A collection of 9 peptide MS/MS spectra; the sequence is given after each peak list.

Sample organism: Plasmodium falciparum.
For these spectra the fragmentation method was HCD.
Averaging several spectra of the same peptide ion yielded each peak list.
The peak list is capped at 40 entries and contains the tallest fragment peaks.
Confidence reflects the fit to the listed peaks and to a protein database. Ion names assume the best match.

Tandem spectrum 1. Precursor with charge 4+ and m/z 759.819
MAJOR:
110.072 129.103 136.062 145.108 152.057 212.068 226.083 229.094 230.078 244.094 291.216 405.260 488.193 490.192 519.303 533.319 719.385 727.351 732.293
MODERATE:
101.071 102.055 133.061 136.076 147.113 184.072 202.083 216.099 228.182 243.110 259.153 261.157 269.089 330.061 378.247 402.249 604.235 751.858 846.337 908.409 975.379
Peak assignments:
m/z 291.22: y1
m/z 533.32: y3
m/z 719.39: y5
m/z 490.19: b3
m/z 604.24: b4
m/z 732.29: b5
m/z 846.34: b6
m/z 975.38: b7
m/z 402.25: y2-NH3
m/z 101.07: Q immonium
m/z 102.06: E immonium
m/z 145.11: tag ion
Possible identities:
- (itraq4)-DDDNQNEADNQNEADNQNEGENQK(itraq4) (0.90)
Modifications: an iTRAQ 4-plex tag on the N-terminus and an iTRAQ 4-plex tag on K24 | Elemental formula: C110[13C]6H178N38[15N]2O56

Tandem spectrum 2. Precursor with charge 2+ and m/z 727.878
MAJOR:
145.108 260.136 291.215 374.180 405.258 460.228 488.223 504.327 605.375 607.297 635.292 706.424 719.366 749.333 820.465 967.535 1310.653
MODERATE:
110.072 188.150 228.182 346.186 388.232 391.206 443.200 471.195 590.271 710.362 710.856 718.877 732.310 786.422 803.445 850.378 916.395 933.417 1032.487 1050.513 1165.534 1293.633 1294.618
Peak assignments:
m/z 291.22: y1
m/z 405.26: y2
m/z 504.33: y3
m/z 605.38: y4
m/z 706.42: y5
m/z 820.47: y6
m/z 967.54: y7
m/z 260.14: b1
m/z 374.18: b2
m/z 488.22: b3
m/z 635.29: b4
m/z 749.33: b5
m/z 850.38: b6
m/z 388.23: y2-NH3
m/z 803.45: y6-NH3
m/z 471.20: b3-NH3
m/z 732.31: b5-NH3
m/z 933.42: b7-H2O
m/z 1032.49: b8-H2O
m/z 346.19: a2
m/z 460.23: a3
m/z 607.30: a4
m/z 718.88: precursor-H2O^2
m/z 719.37: precursor-NH3^2
m/z 145.11: tag ion
Possible identities:
- (itraq4)-DNNFNTTVNK(itraq4) (0.99)
Modifications: an iTRAQ 4-plex tag on the N-terminus and an iTRAQ 4-plex tag on K10 | Elemental formula: C56[13C]6H99N17[15N]2O21

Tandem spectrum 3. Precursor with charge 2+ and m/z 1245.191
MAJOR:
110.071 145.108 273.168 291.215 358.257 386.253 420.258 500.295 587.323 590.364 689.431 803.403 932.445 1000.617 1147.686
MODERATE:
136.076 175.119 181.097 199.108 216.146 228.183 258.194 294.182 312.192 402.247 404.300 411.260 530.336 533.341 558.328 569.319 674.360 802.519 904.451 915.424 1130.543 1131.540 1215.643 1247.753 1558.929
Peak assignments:
m/z 291.22: y1
m/z 420.26: y2
m/z 533.34: y3
m/z 590.36: y4
m/z 689.43: y5
m/z 802.52: y6
m/z 1000.62: y8
m/z 1147.69: y9
m/z 216.15: b1
m/z 273.17: b2
m/z 386.25: b3
m/z 500.30: b4
m/z 587.32: b5
m/z 674.36: b6
m/z 803.40: b7
m/z 932.45: b8
m/z 1130.54: b10
m/z 402.25: y2-H2O
m/z 569.32: b5-H2O
m/z 915.42: b8-NH3
m/z 358.26: a3
m/z 904.45: a8
m/z 181.10: internal-PT-H2O
m/z 199.11: internal-PT
m/z 294.18: internal-PTI-H2O
m/z 312.19: internal-PTI
m/z 411.26: internal-PTIV
m/z 558.33: internal-PTIVF
m/z 145.11: tag ion
m/z 1131.54: b10+i
Possible identities:
- (itraq4)-AGINSSEEPTIVFPTIVGIEK(itraq4) (0.99)
Modifications: an iTRAQ 4-plex tag on the N-terminus and an iTRAQ 4-plex tag on K21 | Elemental formula: C107[13C]6H185N25[15N]2O35

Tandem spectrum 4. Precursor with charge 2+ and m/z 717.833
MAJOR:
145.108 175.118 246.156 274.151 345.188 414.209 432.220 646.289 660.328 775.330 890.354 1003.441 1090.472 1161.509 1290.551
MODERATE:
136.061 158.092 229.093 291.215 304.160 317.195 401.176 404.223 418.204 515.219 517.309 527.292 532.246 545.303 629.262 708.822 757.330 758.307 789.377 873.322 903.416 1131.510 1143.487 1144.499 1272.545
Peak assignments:
m/z 175.12: y1
m/z 304.16: y2
m/z 418.20: y3
m/z 532.25: y4
m/z 646.29: y5
m/z 775.33: y6
m/z 890.35: y7
m/z 1003.44: y8
m/z 1090.47: y9
m/z 1161.51: y10
m/z 274.15: b1
m/z 345.19: b2
m/z 432.22: b3
m/z 545.30: b4
m/z 660.33: b5
m/z 789.38: b6
m/z 903.42: b7
m/z 158.09: y1-NH3
m/z 401.18: y3-NH3
m/z 515.22: y4-NH3
m/z 629.26: y5-NH3
m/z 758.31: y6-NH3
m/z 414.21: b3-H2O
m/z 527.29: b4-H2O
m/z 246.16: a1
m/z 317.20: a2
m/z 404.22: a3
m/z 517.31: a4
m/z 708.82: precursor-H2O^2
m/z 229.09: internal-NN
m/z 145.11: tag ion
Possible identities:
- (itraq4)-EASLDENNNER (0.99)
Modifications: an iTRAQ 4-plex tag on the N-terminus | Elemental formula: C53[13C]3H91N18[15N]O25 | Source protein: C2 domain-containing protein (PF3D7_1243900, Q8I4Z1)

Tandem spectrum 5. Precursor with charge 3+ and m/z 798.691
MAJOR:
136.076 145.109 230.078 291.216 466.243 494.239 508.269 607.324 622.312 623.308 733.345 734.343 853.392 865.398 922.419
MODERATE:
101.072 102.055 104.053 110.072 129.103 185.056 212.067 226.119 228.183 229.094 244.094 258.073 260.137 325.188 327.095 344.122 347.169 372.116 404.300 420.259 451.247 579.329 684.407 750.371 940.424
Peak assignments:
m/z 291.22: y1
m/z 451.25: y2
m/z 508.27: y3
m/z 622.31: y4
m/z 750.37: y5
m/z 865.40: y6
m/z 260.14: b1
m/z 347.17: b2
m/z 494.24: b3
m/z 607.32: b4
m/z 853.39: b6
m/z 940.42: b7
m/z 733.35: y5-NH3
m/z 922.42: b7-H2O
m/z 466.24: a3
m/z 579.33: a4
m/z 229.09: internal-NN
m/z 230.08: internal-DN
m/z 244.09: internal-DQ
m/z 344.12: internal-DNN
m/z 101.07: Q immonium
m/z 104.05: M immonium
m/z 145.11: tag ion
Possible identities:
- (itraq4)-DSFLMDSVDNNFDQNGC(cam)K(itraq4) (0.99)
Modifications: an iTRAQ 4-plex tag on the N-terminus, carbamidomethylation on C17 and an iTRAQ 4-plex tag on K18 | Elemental formula: C94[13C]6H152N26[15N]2O36S2

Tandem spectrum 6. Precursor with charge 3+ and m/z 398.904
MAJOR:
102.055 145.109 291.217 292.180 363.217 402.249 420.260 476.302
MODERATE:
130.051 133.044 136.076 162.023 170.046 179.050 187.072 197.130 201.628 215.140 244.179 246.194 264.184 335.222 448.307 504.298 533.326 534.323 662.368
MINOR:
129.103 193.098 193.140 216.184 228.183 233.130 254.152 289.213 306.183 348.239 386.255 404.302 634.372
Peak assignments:
m/z 291.22: y1
m/z 420.26: y2
m/z 292.18: b1
m/z 363.22: b2
m/z 476.30: b3
m/z 533.33: b4
m/z 662.37: b5
m/z 402.25: y2-H2O
m/z 201.63: y2-H2O^2
m/z 264.18: a1
m/z 335.22: a2
m/z 448.31: a3
m/z 634.37: a5
m/z 187.07: internal-GE
m/z 102.06: E immonium
m/z 145.11: tag ion
m/z 534.32: b4+i
Possible identities:
- (itraq4)-FAIGELEK(itraq4) (0.99)
Modifications: an iTRAQ 4-plex tag on the N-terminus and an iTRAQ 4-plex tag on K8 | Elemental formula: C50[13C]6H91N11[15N]2O15

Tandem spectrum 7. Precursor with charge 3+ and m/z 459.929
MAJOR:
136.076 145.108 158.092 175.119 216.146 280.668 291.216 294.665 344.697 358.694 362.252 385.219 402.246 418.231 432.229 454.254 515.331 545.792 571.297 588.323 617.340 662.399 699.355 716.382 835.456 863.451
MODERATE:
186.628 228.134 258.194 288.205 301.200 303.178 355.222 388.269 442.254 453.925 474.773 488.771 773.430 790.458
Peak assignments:
m/z 175.12: y1
m/z 288.21: y2
m/z 402.25: y3
m/z 515.33: y4
m/z 662.40: y5
m/z 790.46: y6
m/z 216.15: b1
m/z 186.63: b2^2
m/z 588.32: b4
m/z 294.67: b4^2
m/z 716.38: b5
m/z 358.69: b5^2
m/z 863.45: b6
m/z 432.23: b6^2
m/z 488.77: b7^2
m/z 545.79: b8^2
m/z 158.09: y1-NH3
m/z 385.22: y3-NH3
m/z 773.43: y6-NH3
m/z 355.22: b2-NH3
m/z 442.25: b3-NH3
m/z 571.30: b4-NH3
m/z 699.36: b5-NH3
m/z 835.46: a6
m/z 453.93: precursor-H2O^3
m/z 454.25: precursor-NH3^3
m/z 228.13: internal-IN
m/z 145.11: tag ion
Possible identities:
- (itraq4)-ARSEQFINLR (0.99)
Modifications: an iTRAQ 4-plex tag on the N-terminus | Elemental formula: C57[13C]3H100N19[15N]O17

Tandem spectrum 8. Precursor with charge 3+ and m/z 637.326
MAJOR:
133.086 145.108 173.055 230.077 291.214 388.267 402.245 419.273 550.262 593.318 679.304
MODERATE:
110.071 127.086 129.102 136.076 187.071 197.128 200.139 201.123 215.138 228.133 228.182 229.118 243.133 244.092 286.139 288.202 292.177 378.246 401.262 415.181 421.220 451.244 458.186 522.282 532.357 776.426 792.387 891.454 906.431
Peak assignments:
m/z 291.21: y1
m/z 419.27: y2
m/z 532.36: y3
m/z 776.43: y5
m/z 891.45: y6
m/z 292.18: b1
m/z 421.22: b2
m/z 550.26: b3
m/z 679.30: b4
m/z 792.39: b5
m/z 906.43: b6
m/z 401.26: y2-H2O
m/z 402.25: y2-NH3
m/z 200.14: internal-IN-CO
m/z 201.12: internal-ID-CO
m/z 215.14: internal-EI-CO
m/z 228.13: internal-IN
m/z 229.12: internal-ID
m/z 243.13: internal-EI
m/z 458.19: internal-NIDD
m/z 145.11: tag ion
Possible identities:
- (itraq4)-FEEEINIDDEIQK(itraq4) (0.99)
Modifications: an iTRAQ 4-plex tag on the N-terminus and an iTRAQ 4-plex tag on K13 | Elemental formula: C78[13C]6H132N18[15N]2O30

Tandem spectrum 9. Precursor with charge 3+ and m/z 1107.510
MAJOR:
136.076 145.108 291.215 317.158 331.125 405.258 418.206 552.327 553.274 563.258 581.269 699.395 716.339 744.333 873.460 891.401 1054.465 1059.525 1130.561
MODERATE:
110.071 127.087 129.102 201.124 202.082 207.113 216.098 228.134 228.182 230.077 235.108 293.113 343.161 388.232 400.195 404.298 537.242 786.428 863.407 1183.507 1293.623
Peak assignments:
m/z 291.22: y1
m/z 405.26: y2
m/z 552.33: y3
m/z 699.40: y4
m/z 786.43: y5
m/z 873.46: y6
m/z 1059.53: y8
m/z 1130.56: y9
m/z 1293.62: y10
m/z 317.16: b2
m/z 418.21: b3
m/z 581.27: b4
m/z 744.33: b5
m/z 891.40: b6
m/z 1054.47: b7
m/z 1183.51: b8
m/z 388.23: y2-NH3
m/z 400.20: b3-H2O
m/z 563.26: b4-H2O
m/z 553.27: a4
m/z 716.34: a5
m/z 863.41: a6
m/z 202.08: internal-SN
m/z 207.11: internal-YA-CO
m/z 216.10: internal-TN
m/z 228.13: internal-NL
m/z 230.08: internal-ND
m/z 235.11: internal-YA
m/z 293.11: internal-YE
m/z 331.13: internal-TND
m/z 343.16: internal-NDI
m/z 136.08: Y immonium
m/z 145.11: tag ion
Possible identities:
- (itraq4)-GDTYYFYESSNLTNDIYAGESSFFNK(itraq4) (0.99)
Modifications: an iTRAQ 4-plex tag on the N-terminus and an iTRAQ 4-plex tag on K26 | Elemental formula: C146[13C]6H210N32[15N]2O50